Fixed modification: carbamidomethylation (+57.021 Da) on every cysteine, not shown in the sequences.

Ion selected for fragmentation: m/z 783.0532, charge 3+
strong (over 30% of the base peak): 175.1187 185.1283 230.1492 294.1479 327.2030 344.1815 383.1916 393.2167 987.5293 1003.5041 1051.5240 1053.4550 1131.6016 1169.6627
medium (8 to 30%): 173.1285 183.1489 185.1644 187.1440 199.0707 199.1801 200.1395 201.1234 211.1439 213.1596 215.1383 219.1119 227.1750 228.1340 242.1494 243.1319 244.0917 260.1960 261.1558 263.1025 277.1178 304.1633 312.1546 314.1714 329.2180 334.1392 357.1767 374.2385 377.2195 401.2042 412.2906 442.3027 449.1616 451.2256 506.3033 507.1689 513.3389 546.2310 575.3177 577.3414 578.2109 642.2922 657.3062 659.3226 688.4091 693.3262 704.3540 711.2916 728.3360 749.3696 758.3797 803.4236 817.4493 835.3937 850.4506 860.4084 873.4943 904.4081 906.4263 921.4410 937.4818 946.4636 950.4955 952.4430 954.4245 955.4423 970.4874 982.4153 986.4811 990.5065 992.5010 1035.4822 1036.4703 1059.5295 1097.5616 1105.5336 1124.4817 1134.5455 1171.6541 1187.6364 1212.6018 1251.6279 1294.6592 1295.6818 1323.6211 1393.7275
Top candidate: TKFEDDFAVYKGELESNNIK
Estimated confidence: 99%
Modifications: none
Molecular formula: C105H159N25O36
Monoisotopic mass: 2346.1380 Da
Precursor error: -0.1 ppm
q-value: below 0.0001
Stretches of unproven order: D5-A8, G12-L14, S16-N17, I19-K20
Interpreted peaks:
230.1492  b2
260.1960  y2
374.2385  y3
377.2195  b3
575.3177  y5
704.3540  y6
749.3696  y19³⁺
921.4410  y16²⁺
954.4245  b8
986.4811  y9-NH3
1003.5041  y9
1035.4822  b9-H2O
1036.4703  b9-NH3
1131.6016  y10
1294.6592  y11
1393.7275  y12
Further peaks fit a co-eluting peptide: ALESINSCLALVM[Oxidation]K, 2+, precursor 782.91. Ions: b2 185.1283, y2 294.1479, b3 314.1714, y3 393.2167, b4 401.2042, y7 850.4506, y8 937.4818, y9 1051.5240

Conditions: The material is from Schistosoma mansoni. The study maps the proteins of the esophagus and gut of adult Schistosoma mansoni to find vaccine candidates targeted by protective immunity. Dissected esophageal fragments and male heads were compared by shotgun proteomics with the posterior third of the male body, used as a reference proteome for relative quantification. Sample conditions: material: male posterior third (back end); time: adult, 45 days after mouse infection; sex: male. The digesting enzyme was trypsin.